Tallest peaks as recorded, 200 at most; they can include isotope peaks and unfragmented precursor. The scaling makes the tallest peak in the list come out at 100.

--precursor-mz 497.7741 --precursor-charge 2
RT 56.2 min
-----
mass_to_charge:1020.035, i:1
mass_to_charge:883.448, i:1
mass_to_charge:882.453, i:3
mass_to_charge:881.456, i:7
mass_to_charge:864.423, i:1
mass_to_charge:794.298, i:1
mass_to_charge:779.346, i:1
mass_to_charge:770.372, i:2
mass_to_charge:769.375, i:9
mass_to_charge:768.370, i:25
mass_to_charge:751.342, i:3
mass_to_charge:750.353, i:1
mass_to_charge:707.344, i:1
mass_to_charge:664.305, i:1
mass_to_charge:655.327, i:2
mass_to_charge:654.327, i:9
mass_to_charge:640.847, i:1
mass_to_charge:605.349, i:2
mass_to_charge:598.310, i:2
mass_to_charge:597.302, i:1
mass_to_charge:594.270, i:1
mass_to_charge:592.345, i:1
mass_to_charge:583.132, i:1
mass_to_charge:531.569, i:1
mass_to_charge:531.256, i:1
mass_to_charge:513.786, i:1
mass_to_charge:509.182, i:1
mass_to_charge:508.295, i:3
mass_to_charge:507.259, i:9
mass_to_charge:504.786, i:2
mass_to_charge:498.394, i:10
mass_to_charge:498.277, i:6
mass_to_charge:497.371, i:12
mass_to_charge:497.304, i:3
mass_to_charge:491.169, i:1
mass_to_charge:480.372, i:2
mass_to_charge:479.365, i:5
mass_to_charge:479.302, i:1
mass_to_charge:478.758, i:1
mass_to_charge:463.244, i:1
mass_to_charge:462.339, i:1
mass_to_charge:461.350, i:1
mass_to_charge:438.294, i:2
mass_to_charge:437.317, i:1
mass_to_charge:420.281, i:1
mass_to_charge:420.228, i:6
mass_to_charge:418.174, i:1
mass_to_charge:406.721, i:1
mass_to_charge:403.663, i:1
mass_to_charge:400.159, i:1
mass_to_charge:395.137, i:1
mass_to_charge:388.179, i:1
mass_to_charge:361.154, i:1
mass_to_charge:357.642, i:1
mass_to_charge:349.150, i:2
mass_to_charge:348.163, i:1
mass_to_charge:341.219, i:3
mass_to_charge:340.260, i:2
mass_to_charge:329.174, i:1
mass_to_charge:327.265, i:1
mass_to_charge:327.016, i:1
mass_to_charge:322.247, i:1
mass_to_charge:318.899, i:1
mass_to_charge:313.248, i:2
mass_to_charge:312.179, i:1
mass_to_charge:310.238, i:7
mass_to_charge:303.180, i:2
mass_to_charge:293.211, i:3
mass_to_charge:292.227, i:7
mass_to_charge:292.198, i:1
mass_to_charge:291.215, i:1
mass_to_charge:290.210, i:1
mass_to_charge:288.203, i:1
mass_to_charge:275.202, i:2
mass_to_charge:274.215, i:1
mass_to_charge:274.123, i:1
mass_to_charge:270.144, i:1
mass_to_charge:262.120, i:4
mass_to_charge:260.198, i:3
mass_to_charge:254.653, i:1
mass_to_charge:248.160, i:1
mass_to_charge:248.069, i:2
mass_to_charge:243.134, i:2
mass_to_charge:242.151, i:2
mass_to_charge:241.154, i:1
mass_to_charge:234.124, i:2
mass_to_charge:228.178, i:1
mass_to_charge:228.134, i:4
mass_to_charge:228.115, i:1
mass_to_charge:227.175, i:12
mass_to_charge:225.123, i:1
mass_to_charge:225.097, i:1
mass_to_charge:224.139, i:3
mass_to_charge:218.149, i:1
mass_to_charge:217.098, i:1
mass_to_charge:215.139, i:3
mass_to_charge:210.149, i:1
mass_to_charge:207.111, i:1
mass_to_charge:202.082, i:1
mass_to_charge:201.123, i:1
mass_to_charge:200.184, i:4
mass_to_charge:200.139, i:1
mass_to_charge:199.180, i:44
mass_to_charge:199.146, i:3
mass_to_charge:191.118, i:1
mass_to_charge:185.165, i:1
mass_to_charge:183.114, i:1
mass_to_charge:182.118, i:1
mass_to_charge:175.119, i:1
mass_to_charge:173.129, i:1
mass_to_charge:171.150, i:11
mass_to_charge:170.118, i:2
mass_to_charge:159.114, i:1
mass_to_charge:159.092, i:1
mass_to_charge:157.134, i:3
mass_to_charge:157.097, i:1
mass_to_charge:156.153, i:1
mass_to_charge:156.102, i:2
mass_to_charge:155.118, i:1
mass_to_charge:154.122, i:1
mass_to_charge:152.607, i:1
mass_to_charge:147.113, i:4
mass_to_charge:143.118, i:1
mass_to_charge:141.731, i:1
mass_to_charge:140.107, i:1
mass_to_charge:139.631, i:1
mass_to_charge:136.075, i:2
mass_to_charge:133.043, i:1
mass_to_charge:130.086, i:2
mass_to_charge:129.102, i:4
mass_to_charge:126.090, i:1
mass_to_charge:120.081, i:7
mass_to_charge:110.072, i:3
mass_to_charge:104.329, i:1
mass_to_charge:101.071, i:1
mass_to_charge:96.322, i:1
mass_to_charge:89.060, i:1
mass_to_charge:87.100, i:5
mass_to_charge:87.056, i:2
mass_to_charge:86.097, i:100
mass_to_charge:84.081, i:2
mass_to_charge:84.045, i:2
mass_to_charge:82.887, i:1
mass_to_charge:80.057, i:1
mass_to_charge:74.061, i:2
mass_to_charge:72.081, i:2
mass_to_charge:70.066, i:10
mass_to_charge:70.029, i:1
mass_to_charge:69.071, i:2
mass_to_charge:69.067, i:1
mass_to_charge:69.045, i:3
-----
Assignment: ILNFSC[+57.0215]LK
Confidence in the match: 99%
Chemical formula: C45H75N11O12S | Error: +1.9 ppm | Intensity explained: 62% | Bond coverage: 7 of 7
Assignments:
- 147.11: y1
- 260.20: y2
- 420.23: y3
- 507.26: y4
- 654.33: y5
- 768.37: y6
- 881.46: y7
- 227.18: b2
- 341.22: b3
- 129.10: y1-H2O
- 130.09: y1-NH3
- 750.35: y6-H2O
- 751.34: y6-NH3
- 864.42: y7-NH3
- 199.18: a2
- 200.14: LN-CO internal
- 228.13: LN internal
- 234.12: NF-CO internal
- 248.07: SC[+57.0215] internal
- 262.12: NF internal
- 274.12: C[+57.0215]L internal
- 349.15: NFS internal
- 361.15: SC[+57.0215]L internal
- 395.14: FSC[+57.0215] internal
- 509.18: NFSC[+57.0215] internal
- 84.08: immonium K-NH3
- 86.10: immonium L/I
- 87.06: immonium N
- 120.08: immonium F
- 133.04: immonium C(cam)
- 87.10: immonium L/I isotope
- 200.18: a2 isotope
- 228.18: b2 isotope
- 655.33: y5 isotope
- 769.38: y6 isotope
- 770.37: y6 2nd isotope
- 882.45: y7 isotope

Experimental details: Species: Homo sapiens. Recorded for this sample: strain: U2OS; treatment: untreated; time: 0 h; extract: His10-SUMO-2 conjugate purification (denaturing). The proteins were cleaved with trypsin. Fragmentation was carried out by HCD.